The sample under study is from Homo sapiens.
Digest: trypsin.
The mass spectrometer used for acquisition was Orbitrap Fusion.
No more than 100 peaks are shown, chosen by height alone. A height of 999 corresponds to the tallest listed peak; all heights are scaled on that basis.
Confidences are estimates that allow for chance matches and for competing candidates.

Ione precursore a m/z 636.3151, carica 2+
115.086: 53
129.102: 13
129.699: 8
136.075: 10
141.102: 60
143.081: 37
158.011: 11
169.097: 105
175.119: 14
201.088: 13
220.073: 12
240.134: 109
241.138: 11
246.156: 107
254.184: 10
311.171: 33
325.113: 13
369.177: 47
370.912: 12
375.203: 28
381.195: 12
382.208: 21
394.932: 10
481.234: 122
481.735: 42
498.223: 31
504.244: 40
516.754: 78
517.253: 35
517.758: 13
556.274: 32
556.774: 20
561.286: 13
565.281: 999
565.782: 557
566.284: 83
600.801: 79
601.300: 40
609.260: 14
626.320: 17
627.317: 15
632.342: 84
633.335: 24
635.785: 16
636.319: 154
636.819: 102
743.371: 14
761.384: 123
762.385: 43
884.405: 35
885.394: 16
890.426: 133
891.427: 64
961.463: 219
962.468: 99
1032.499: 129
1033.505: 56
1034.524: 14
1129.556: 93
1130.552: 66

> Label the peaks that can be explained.
y1 +R (175.119), y2 +A (246.156), y3 +E (375.203), y4 +E (504.244), y5 +K (632.342), y6 +E (761.384), y6++ (381.195), y7 +E (890.426), y8 +A (961.463), y8++ (481.234), y9 +A (1032.499), y9++ (516.754), y10 +P (1129.556), y10++ (565.281), y11++ +A (600.801), b2 +AA (143.081), b3 +P (240.134), b4 +A (311.171), b5 +A (382.208), y6-H2O (743.371), y10-H2O++ (556.274), a2 (115.086), prec++ (636.319), internal AP-CO (141.102), internal AP (169.097), internal AE (201.088), internal PAAE (369.177), internal PAAEE (498.223), internal PAAEEK (626.320), b3 13C (241.138), y8++ 13C (481.735), y9++ 13C (517.253), y9++ 13C2 (517.758), y10-H2O++ 13C (556.774), y10++ 13C (565.782), y10++ 13C2 (566.284), y11++ 13C (601.300), prec++ 13C (636.819), y6 13C (762.385), y7 13C (891.427), y8 13C (962.468), y9 13C (1033.505), y10 13C (1130.552)

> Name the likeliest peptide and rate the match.
AAPAAEEKEEAR (almost certain, 99%)